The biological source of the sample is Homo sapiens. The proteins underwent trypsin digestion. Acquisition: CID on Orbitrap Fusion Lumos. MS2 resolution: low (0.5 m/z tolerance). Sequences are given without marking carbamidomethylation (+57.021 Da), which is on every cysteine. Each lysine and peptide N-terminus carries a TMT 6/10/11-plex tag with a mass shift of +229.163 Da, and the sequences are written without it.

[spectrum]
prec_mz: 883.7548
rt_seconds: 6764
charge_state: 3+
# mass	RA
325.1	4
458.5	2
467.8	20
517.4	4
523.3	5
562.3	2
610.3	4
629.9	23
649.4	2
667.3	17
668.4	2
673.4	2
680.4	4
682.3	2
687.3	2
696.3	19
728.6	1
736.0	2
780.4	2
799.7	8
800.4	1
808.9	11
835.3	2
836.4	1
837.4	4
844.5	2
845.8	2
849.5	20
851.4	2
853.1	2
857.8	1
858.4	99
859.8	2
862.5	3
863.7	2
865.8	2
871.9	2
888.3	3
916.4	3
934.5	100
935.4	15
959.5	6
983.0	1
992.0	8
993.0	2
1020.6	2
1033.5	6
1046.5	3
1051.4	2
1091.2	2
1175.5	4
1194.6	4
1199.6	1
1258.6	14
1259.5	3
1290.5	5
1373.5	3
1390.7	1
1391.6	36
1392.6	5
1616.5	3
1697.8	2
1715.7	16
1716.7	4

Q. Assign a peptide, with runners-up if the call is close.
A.
* LDEDGEASEDTPQVPGLGSGGFSR	0.99

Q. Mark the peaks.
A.
y10^2+	467.8
y11^2+	517.4
y5	523.3
y6	610.3
y13^2+	629.9
y7	667.3
y7 isotope	668.4
y14^2+	680.4
b11^2+	696.3
y8	780.4
b13^2+	808.9
y9	837.4
b14-H2O^2+	849.5
b14^2+	858.4
b6	888.3
y10-H2O	916.4
y10	934.5
b7	959.5
b17^2+	992.0
y11	1033.5
b8	1046.5
b9	1175.5
b22^2+	1194.6
y13	1258.6
y13 isotope	1259.5
b10	1290.5
b11-H2O	1373.5
b11	1391.6
b11 isotope	1392.6
b14-H2O	1697.8
b14	1715.7
b14 isotope	1716.7

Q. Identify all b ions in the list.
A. b6, b7, b8, b9, b10, b11, b13, b14, b17 and b22.

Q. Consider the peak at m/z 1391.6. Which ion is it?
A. The peak at m/z 1391.6 comes from b11, that is, the first 11 residues (LDEDGEASEDT), charge 1+.